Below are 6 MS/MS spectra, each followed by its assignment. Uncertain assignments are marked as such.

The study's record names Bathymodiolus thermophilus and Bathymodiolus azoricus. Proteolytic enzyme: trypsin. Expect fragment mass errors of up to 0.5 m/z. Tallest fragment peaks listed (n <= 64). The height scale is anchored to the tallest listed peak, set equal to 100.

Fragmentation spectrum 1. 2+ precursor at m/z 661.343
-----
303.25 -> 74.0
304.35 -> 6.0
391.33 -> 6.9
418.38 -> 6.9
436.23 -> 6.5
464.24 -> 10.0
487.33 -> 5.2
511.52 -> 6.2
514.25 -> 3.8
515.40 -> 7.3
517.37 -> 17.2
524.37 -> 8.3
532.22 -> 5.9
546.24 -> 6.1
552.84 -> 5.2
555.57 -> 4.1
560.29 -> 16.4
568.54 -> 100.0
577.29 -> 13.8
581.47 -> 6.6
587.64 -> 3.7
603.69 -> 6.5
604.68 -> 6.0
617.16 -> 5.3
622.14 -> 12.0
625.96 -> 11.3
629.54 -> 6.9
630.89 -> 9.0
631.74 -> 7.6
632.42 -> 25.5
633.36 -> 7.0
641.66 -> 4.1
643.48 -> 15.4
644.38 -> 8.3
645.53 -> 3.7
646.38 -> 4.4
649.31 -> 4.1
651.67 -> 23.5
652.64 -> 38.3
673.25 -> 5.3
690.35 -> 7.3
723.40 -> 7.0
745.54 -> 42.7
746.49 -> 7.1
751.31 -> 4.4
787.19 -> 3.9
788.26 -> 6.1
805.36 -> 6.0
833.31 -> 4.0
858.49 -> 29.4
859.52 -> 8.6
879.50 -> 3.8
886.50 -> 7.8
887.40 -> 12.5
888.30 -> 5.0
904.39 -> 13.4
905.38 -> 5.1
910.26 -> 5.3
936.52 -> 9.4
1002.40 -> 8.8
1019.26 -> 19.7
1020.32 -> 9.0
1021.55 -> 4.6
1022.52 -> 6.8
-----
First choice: ADNYLLDVDKR
Confidence: 99%
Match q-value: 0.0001
Marked peaks: y9^2 568.54, y2 303.25, y6 745.54, precursor-18^2 652.64, y7 858.49, y5 632.42, y4 517.37, b5-17 560.29, b5 577.29, b8 904.39, b8-17 887.40, y10^2 625.96, b4 464.24, b9-17 1002.40, y7+i 859.52, b8-18 886.50, b6 690.35, y6+i 746.49, y5+i 633.36, y3 418.38, a4 436.23, b7 805.36, b8+i 905.38, b8-17+i 888.30

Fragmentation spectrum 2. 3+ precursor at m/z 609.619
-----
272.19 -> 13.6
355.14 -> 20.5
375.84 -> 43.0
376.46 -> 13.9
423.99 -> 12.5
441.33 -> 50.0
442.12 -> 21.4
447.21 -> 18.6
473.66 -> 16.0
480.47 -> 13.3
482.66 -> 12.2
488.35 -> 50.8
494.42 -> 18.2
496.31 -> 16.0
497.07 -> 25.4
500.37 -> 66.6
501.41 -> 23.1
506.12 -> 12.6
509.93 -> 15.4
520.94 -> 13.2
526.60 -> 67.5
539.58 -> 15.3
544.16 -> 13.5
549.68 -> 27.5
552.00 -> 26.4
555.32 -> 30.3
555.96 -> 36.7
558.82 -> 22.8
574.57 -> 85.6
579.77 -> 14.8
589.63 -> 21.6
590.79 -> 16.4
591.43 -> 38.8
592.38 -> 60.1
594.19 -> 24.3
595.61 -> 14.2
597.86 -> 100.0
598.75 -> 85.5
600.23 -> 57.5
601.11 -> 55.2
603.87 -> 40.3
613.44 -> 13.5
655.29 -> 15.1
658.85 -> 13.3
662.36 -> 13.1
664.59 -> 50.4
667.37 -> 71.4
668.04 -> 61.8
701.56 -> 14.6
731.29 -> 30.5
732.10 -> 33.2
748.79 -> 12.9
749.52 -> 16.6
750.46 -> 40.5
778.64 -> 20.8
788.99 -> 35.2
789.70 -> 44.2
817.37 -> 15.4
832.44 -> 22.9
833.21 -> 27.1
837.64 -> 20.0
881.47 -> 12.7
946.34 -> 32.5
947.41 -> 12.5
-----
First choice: YSDKWHEMHLNNPR
Confidence: 99%
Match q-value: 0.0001
Marked peaks: y9^2 574.57, y10^2 667.37, y12^3 526.60, y4 500.37, y11^3 488.35, b10^2 664.59, y7^2 441.33, y6 750.46, precursor-18^3 603.87, y12^2 788.99, b7 946.34, y11^2 731.29, y4+i 501.41, y13^2 832.44, b12^2 778.64, b4 494.42, b7^2 473.66, b6 817.37, b8^2 539.58, y2 272.19, y5 613.44, b5-18 662.36, y7 881.47, y8^2 506.12, b7+i 947.41

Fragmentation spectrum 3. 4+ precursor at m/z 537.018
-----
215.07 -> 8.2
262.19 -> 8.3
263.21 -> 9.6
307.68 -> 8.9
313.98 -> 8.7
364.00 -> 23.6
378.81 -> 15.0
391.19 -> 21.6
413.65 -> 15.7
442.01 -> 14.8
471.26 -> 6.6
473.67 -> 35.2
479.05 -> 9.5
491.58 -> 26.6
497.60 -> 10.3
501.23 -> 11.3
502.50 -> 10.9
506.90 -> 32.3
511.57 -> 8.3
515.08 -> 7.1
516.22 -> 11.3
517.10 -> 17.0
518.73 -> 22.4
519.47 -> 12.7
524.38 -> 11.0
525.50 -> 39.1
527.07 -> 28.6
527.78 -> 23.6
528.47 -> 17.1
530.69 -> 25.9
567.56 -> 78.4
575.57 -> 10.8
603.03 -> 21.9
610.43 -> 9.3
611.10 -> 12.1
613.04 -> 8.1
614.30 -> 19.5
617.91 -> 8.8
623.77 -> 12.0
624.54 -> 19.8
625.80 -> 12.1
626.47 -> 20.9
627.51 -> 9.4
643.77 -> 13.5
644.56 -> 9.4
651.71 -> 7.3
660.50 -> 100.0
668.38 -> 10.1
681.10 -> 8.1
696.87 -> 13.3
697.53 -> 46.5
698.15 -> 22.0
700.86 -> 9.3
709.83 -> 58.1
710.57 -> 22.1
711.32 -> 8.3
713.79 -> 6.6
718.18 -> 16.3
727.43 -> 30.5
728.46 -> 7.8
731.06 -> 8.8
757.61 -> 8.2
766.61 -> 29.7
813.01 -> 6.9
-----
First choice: HSM[+15.9949]ELLVDAPMDM[+15.9949]GLGIKR
Confidence: 55%
Other candidates: HSM[+15.9949]ELLVDAPM[+15.9949]DMGLGIKR (45%)
The site of the modification is ambiguous.
Marked peaks (first sequence): y12^2 660.50, y10^2 567.56, y13^2 709.83, y13^3 or y4 473.67, b9^2 506.90, b6 727.43, y14^2 766.61, y11^2 603.03, b5 614.30, b4 501.23, b6+i 728.46, b8^2 471.26

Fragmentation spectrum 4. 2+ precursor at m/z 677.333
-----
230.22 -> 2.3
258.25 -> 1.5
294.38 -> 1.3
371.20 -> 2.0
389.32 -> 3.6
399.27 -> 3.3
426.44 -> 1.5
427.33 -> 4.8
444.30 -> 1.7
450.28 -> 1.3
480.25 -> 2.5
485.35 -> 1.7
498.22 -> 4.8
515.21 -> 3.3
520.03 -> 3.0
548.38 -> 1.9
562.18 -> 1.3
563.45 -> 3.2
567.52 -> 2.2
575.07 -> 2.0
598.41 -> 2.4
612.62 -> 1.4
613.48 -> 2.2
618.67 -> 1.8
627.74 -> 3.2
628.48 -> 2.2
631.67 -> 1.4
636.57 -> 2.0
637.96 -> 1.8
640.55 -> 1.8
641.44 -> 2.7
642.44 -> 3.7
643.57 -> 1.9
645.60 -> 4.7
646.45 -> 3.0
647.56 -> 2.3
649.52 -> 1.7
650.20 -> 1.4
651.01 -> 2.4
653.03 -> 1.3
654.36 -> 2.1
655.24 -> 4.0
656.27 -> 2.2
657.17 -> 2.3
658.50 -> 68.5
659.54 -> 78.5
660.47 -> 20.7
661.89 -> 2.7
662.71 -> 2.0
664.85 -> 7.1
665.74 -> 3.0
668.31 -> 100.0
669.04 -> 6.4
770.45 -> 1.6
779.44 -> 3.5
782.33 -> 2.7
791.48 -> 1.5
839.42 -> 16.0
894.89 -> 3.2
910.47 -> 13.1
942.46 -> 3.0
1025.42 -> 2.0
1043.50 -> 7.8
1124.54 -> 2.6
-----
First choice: QTDVAGNTSSVFK
Confidence: 99%
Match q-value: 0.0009
Marked peaks: y8 839.42, y9 910.47, b11-17 1043.50, b4-17 427.33, b5-17 498.22, b5 515.21, y7 782.33, y11 1124.54, y4 480.25, b2 230.22, y12^2 613.48

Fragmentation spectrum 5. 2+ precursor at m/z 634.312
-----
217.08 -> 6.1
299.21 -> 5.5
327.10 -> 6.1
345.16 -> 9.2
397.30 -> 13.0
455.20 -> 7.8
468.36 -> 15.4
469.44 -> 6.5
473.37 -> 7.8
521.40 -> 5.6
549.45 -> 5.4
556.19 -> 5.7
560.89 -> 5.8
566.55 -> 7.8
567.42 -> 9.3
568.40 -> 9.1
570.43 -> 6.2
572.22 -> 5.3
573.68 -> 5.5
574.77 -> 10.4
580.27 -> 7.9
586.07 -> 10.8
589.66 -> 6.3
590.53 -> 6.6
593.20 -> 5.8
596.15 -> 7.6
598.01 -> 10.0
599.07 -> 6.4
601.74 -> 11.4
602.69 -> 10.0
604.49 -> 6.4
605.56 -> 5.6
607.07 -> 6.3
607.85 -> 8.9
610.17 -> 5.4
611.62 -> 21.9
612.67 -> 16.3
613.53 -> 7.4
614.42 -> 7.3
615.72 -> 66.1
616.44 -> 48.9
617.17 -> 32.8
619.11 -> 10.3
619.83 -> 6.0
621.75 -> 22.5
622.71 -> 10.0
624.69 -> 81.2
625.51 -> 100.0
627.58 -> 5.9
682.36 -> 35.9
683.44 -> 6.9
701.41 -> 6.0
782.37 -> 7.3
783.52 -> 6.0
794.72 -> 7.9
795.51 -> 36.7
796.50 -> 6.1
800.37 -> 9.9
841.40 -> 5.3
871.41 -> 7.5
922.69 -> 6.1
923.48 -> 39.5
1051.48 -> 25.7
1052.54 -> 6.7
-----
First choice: TDGAQLDVASYK
Confidence: 99%
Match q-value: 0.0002
Marked peaks: precursor-18^2 625.51, y8 923.48, y7 795.51, y6 682.36, y10 1051.48, y4 468.36, y3 397.30, b6 586.07, y11-18^2 574.77, b8 800.37, y5 567.42, b4 345.16, b5-18 455.20, b5 473.37, b9 871.41, b8-18 782.37, y10+i 1052.54, y4+i 469.44, b4-18 327.10, y7+i 796.50, b2 217.08, b7 701.41, y5-18 549.45

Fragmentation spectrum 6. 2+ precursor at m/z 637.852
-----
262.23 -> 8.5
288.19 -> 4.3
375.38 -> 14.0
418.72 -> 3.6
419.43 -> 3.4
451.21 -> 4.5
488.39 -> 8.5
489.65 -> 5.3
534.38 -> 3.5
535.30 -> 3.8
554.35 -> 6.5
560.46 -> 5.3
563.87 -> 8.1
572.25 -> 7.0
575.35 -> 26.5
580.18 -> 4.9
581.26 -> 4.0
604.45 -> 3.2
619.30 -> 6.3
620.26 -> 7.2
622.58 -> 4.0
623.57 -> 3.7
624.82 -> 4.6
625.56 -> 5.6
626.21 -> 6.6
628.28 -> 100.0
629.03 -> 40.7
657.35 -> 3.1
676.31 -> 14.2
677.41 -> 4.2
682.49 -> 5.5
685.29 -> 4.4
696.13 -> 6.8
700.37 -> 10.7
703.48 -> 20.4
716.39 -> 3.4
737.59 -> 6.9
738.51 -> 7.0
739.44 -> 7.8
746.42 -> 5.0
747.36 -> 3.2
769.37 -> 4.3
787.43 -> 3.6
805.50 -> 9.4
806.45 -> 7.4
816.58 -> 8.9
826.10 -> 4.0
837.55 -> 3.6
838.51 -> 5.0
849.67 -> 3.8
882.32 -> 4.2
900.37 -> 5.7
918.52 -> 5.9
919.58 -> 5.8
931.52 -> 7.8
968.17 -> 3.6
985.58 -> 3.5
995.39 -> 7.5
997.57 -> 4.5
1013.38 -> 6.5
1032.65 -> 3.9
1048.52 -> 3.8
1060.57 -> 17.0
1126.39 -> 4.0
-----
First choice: LTEDLQSLISR
Confidence: 99%
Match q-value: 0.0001
Marked peaks: y5 575.35, y6 703.48, y9 1060.57, y3 375.38, b6 700.37, y7 816.58, y2 262.23, y4 488.39, y8 931.52, b5 572.25, b5-18 554.35, b8 900.37, b6-18 682.49, b7-18 769.37, b7 787.43